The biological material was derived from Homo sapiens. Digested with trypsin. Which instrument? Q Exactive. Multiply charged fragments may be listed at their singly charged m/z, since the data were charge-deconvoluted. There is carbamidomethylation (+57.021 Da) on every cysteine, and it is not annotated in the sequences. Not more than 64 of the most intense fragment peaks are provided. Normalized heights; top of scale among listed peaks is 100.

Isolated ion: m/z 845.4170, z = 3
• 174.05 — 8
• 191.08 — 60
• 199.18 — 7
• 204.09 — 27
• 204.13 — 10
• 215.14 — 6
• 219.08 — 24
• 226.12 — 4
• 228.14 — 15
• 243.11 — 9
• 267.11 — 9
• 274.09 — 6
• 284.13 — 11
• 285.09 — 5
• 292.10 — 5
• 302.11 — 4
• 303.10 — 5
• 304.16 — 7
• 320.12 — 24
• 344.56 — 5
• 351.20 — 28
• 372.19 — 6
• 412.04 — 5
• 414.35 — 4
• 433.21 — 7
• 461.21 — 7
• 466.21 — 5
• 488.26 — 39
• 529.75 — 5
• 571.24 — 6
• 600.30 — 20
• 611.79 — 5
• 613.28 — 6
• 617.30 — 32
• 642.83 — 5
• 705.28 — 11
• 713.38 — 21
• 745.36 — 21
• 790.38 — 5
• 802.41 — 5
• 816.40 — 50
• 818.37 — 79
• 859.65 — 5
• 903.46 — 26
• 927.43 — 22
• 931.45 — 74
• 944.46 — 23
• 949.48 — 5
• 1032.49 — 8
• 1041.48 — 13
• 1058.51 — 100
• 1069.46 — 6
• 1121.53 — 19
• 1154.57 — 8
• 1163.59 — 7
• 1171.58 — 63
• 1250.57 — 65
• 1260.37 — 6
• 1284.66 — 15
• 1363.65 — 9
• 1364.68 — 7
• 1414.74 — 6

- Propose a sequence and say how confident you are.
  SMGGKEDLIW(kyn)ELLNQAQEHFGK
Estimated confidence: high, 90%

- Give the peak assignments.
  191.08 a2
204.13 y2
219.08 b2
228.14 int(LN)
243.11 int(NQ)
267.11 int(EH)
302.11 int(W(kyn)E-H2O)
304.16 int(IW(kyn))
320.12 int(W(kyn)E)
351.20 y3
372.19 int(GGKE)
433.21 int(IW(kyn)E)
461.21 b5
488.26 y4
529.75 y9++
617.30 y5
642.83 y11++
705.28 b7
745.36 y6
790.38 a8
802.41 y13++
816.40 y7
818.37 b8
903.46 a9
927.43 y8-NH3
931.45 b9
944.46 y8
1041.48 y9-NH3
1058.51 y9
1121.53 b10
1154.57 y10-NH3
1171.58 y10
1250.57 b11
1284.66 y11
1363.65 b12

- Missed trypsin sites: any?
  1, namely after K5.

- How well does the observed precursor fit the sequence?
  The m/z calculates to 845.4163, so the error is +0.8 ppm.

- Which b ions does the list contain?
  b2, b5, b7, b8, b9, b10, b11 and b12.